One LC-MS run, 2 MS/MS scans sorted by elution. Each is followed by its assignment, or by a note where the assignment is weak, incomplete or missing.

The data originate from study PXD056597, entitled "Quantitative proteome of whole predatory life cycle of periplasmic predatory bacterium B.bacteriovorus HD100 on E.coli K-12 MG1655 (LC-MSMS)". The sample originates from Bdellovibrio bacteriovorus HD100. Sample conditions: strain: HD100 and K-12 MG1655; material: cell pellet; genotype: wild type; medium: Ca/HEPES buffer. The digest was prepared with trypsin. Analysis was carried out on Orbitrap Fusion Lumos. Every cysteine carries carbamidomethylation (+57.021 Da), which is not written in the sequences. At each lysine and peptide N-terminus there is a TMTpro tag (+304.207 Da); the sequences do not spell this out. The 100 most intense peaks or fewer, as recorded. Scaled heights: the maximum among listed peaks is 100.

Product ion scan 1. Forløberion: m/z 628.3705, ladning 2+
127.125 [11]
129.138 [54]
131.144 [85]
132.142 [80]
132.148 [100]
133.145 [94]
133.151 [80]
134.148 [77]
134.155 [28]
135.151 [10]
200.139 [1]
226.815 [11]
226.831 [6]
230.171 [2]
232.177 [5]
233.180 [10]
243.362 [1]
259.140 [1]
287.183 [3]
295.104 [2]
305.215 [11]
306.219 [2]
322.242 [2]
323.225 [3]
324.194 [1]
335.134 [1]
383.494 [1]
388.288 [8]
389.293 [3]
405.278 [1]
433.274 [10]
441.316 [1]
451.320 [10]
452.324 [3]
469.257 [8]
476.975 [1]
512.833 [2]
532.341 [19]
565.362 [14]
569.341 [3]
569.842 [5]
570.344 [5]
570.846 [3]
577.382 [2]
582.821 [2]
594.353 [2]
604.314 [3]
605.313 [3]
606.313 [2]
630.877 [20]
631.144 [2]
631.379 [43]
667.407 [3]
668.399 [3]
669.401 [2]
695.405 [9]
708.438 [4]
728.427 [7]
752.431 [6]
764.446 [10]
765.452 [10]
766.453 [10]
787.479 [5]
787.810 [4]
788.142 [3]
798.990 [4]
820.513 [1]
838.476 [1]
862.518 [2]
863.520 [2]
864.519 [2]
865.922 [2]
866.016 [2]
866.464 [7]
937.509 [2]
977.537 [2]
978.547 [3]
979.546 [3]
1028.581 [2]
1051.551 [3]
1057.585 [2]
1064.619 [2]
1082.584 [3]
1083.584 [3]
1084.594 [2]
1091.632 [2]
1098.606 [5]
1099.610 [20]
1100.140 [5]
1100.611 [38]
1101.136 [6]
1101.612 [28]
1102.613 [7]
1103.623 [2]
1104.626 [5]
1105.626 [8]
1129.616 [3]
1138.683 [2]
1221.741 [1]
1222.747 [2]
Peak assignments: no ion series assigned
Proposed sequence: no confident match
Measured neutral mass: 1254.726 Da

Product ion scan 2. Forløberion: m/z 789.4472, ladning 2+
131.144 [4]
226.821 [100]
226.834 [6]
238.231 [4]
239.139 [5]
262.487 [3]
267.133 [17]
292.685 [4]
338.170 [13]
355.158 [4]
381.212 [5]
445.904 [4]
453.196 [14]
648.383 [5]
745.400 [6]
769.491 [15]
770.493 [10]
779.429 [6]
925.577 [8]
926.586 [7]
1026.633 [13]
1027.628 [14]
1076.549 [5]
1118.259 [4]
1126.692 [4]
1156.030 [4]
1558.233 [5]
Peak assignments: no ion series assigned
Proposed sequence: unknown
Measured neutral mass: 1576.880 Da